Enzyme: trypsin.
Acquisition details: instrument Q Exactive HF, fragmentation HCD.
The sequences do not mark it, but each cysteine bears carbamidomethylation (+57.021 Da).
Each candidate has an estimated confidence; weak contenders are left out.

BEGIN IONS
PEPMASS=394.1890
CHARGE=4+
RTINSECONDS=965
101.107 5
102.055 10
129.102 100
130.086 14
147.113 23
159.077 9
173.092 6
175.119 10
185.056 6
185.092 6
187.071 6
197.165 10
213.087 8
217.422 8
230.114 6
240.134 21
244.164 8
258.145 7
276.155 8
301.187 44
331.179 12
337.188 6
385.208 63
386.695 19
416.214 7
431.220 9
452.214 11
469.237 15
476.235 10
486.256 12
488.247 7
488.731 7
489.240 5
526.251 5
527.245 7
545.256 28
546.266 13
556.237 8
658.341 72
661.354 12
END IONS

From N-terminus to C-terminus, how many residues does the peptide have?
Its length is 14 residues.

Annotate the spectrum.
y1 at 147.113; y2 at 276.155; y4 at 476.235; y6 at 661.354; y6^2+ at 331.179; y8^2+ at 431.220; y9^2+ at 488.731; b2 at 258.145; y1-18 at 129.102; y1-17 at 130.086; y7-18^2+ at 386.695; b2-18 at 240.134; b3-18 at 337.188; b4-18 at 452.214; a1 at 102.055; internal KPDQ at 469.237; K immonium at 101.107

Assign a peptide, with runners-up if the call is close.
* EKPDQDAEGKAEEK - almost certain, 99%

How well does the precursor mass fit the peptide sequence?
Error +0.1 ppm vs. calculated m/z 394.1890.

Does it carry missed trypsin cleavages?
1, after K10.

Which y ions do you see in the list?
y1, y2, y4, y6, y8 and y9.